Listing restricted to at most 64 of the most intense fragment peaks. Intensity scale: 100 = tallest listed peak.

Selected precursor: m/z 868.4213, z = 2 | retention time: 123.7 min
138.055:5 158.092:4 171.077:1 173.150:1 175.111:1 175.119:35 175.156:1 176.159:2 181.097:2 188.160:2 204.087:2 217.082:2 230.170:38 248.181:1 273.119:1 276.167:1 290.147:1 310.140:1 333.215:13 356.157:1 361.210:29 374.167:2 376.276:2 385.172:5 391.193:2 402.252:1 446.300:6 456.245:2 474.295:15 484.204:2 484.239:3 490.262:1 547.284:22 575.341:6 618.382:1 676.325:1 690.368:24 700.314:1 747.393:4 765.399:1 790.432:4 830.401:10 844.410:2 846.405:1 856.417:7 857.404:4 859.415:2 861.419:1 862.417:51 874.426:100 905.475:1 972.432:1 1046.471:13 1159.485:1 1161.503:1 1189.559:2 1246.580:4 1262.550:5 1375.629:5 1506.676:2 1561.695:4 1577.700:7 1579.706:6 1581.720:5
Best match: (tmt)-MLTDGDPTEGVTDR
Posterior probability: 99%
Alternatives: n/a
Formula: C68[13C]4H119N18[15N]O28S
Theoretical neutral mass: 1734.8297 Da
Backbone bonds with an ion: 12 of 13
Protein match: Inter-alpha-trypsin inhibitor heavy chain H1 (ITIH1, P19827)
Protein positions: 400-413
Organism: Homo sapiens
Termini: one end was not made by the enzyme
Identified fragments: 158.09 y1-NH3+; 175.12 y1+; 217.08 int TD; 230.17 whole tag; 273.12 y2-NH3+; 290.15 y2+; 333.22 a1+; 361.21 b1+; 374.17 y3-NH3+; 385.17 int PTEG; 391.19 y3+; 446.30 a2+; 474.30 b2+; 484.24 int PTEGV; 490.26 y4+; 547.28 y5+; 575.34 b3+; 676.33 y6+; 690.37 b4+; 747.39 b5+; 844.41 b6-H2O+; 856.42 y8-H2O+; 857.40 y8-NH3+; 859.42 precursor-H2O++; 862.42 b6+; 874.43 y8+; 972.43 y9-NH3+; 1046.47 y10+; 1161.50 y11+; 1189.56 b9+; 1246.58 b10+; 1262.55 y12+; 1375.63 y13+

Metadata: The sample originates from Homo sapiens. The sample: material: lung tissue; clinical group: never-smoker lung adenocarcinoma without EGFR or ALK alteration; extract: tryptic peptides, high-pH reversed-phase fraction, global proteome; fraction: 10. Digested with trypsin. Instrument used: Q Exactive. Fragmentation used: HCD.